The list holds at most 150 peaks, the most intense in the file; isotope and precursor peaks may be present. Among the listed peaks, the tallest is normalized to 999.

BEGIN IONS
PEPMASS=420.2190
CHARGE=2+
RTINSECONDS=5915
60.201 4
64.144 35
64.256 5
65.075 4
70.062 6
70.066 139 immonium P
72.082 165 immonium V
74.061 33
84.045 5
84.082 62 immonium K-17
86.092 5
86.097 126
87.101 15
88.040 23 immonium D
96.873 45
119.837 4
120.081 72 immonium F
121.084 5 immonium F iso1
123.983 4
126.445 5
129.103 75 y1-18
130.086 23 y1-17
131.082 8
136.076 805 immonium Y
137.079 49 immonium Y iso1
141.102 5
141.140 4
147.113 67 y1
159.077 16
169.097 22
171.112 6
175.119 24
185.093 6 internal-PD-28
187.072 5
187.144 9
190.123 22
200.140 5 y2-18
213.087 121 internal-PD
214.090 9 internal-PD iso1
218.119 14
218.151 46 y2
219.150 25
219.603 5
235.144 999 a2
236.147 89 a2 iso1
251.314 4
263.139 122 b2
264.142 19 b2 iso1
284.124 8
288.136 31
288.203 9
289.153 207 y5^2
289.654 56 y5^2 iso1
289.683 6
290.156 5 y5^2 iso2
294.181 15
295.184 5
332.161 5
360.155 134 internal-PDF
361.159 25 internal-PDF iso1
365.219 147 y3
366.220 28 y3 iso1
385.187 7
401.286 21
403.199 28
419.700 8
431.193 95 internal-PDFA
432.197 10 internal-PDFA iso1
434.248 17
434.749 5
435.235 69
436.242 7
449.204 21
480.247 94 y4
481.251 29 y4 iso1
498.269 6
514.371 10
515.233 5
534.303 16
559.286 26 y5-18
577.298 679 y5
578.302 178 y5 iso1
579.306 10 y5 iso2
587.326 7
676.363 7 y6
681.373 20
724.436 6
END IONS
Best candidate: YVPDFAK
Confidence: 0.99
Chemical formula: C41H58N8O11
Cleavages seen: 6 of 6
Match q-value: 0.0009
Observed mass: 838.423 Da
Residues the ladder does not order: none

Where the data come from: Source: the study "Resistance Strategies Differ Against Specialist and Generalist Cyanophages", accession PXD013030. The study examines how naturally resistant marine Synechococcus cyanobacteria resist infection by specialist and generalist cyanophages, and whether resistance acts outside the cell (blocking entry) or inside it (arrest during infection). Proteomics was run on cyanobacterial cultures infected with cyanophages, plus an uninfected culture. Recorded for this sample: organism: Synechococcus; treatment: cyanophage infection. Digested with trypsin. The peptide ions were fragmented by HCD; the mass spectrometer was Q Exactive.